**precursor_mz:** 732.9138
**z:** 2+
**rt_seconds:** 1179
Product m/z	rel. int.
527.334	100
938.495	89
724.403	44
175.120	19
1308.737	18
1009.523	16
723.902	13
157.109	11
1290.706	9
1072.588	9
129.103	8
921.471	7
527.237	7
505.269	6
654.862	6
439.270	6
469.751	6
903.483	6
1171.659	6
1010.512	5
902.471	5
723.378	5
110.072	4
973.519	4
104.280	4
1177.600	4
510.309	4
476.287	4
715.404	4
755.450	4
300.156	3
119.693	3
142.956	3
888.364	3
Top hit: RHVVSMLDAPALR - very high
Modifications: none | Calculated monoisotopic mass: 1463.8031 Da | Precursor error: +6.8 ppm | Explained intensity: 82% | Cleavages seen: 8 of 12 | From protein: Formate-dependent phosphoribosylglycinamide formyltransferase (purT, A0A4P6HHF1) | Position in protein: 56-68
Annotated peaks: [(175.120, "y1"), (527.334, "y5"), (755.450, "y7"), (973.519, "y9"), (1072.588, "y10"), (1171.659, "y11"), (654.862, "y12^2"), (938.495, "b8"), (469.751, "b8^2"), (1009.523, "b9"), (505.269, "b9^2"), (1290.706, "b12"), (157.109, "y1-H2O"), (439.270, "y4-NH3"), (510.309, "y5-NH3"), (921.471, "b8-NH3"), (723.902, "precursor-H2O^2"), (724.403, "precursor-NH3^2"), (300.156, "int. LDA"), (110.072, "immonium H")]

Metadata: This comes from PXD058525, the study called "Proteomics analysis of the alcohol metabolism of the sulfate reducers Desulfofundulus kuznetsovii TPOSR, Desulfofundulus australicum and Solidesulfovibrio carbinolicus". Conditions of this sample: material: cells; genotype: wild type; treatment: electron donor: ethanol; dose: 20 mM; medium: sulfate basal medium with cobalt and vitamin B12; time: mid-exponential phase. Peptides were generated by digestion with trypsin. Data were collected with HCD fragmentation on Orbitrap Exploris 480.